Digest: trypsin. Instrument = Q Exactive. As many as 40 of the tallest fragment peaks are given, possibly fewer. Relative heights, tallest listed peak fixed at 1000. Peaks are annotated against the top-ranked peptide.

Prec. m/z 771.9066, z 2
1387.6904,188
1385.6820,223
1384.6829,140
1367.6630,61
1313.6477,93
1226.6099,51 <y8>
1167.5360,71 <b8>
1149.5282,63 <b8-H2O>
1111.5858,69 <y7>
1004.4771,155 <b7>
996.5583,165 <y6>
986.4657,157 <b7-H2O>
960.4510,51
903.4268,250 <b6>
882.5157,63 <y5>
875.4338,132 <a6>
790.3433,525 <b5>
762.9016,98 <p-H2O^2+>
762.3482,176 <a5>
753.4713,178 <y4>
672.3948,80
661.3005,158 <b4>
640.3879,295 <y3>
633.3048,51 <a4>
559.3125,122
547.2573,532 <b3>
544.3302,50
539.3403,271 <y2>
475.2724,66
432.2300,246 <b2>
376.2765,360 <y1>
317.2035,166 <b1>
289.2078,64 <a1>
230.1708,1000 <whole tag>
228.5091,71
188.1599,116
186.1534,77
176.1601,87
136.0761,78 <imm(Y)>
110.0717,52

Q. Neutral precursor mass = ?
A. Neutral mass: 1541.799 Da; formula: (m/z − 1.00728) × 2.

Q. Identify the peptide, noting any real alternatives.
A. (+229.16)-SDDNELTYK(+229.16), 99%